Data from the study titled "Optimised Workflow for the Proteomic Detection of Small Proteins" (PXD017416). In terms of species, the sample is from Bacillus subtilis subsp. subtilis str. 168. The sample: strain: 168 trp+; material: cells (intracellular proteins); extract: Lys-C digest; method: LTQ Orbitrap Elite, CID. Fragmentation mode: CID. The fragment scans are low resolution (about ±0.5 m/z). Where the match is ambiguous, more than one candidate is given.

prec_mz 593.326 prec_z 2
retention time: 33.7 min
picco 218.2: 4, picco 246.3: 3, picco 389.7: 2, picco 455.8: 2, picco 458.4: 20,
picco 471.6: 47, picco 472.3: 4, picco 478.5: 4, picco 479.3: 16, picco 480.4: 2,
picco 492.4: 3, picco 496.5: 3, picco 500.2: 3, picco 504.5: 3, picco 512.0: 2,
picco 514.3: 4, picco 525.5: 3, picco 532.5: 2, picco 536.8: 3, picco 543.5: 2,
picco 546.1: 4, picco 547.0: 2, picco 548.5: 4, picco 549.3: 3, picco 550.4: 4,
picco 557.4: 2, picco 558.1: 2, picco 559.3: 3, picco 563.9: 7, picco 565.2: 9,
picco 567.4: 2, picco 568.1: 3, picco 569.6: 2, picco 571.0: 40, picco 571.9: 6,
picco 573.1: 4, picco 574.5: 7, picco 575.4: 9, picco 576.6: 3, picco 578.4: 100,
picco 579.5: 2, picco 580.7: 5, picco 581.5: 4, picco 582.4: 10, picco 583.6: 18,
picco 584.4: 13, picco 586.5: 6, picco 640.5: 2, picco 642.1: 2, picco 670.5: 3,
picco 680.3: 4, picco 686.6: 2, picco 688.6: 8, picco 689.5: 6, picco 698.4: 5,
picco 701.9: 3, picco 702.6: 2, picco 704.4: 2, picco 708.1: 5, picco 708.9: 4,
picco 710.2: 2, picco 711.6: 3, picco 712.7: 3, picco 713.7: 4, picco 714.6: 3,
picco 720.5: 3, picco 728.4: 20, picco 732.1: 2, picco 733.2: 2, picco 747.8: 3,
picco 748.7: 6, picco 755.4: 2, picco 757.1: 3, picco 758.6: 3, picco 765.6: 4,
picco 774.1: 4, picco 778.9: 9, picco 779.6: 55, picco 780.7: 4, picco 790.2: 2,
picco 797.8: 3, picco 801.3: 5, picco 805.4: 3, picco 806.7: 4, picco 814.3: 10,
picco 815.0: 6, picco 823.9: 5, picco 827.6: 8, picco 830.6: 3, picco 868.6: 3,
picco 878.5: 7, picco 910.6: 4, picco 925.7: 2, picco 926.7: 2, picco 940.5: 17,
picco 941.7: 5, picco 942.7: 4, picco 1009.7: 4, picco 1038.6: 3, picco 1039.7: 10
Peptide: [Delta:H(2)C(2)]-SDRDLDVLVK
Match confidence: long shot, 30%
Other candidates: none in contention
Peak identities:
- 246.3: y2
- 458.4: y4
- 686.6: y6
- 479.3: y8²⁺
- 728.4: b6
- 827.6: b7
- 940.5: b8
- 1039.7: b9
- 941.7: b8+i